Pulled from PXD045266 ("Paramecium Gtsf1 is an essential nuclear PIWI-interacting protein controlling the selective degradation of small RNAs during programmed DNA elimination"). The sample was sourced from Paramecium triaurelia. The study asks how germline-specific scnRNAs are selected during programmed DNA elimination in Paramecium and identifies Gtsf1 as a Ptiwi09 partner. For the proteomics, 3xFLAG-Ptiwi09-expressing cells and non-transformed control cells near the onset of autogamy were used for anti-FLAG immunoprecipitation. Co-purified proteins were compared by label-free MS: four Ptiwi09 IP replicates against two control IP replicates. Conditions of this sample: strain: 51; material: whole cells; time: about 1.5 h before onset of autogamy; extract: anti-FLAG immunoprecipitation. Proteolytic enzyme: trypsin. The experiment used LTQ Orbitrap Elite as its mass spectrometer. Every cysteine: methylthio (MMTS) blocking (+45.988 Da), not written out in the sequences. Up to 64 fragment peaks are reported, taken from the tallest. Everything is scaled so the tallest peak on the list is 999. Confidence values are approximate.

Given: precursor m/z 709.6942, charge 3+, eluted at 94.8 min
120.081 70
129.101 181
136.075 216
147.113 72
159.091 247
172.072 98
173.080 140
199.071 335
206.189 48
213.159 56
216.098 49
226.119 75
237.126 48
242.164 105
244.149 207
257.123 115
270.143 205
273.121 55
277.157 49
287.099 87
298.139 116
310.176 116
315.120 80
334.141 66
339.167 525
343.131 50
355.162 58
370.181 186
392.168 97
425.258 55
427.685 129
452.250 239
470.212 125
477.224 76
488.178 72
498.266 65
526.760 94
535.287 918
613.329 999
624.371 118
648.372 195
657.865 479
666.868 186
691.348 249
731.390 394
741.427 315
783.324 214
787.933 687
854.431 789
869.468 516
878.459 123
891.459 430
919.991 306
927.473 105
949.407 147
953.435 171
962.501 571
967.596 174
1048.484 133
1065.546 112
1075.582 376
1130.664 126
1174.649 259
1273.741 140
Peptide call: [Delta:H(2)C(2)]-DGVGDGQQAVVLANELPQYK [fair]
Fragment matches: 129.10 -> y1-18 | 136.08 -> immonium Y | 147.11 -> y1 | 199.07 -> b2 | 270.14 -> a3 | 298.14 -> b3 | 310.18 -> y2 | 355.16 -> b4 | 535.29 -> y4 | 648.37 -> y5 | 783.32 -> b8 | 878.46 -> y16-17(2+) | 891.46 -> y7 | 953.44 -> b10 | 962.50 -> y8 | 1075.58 -> y9 | 1174.65 -> y10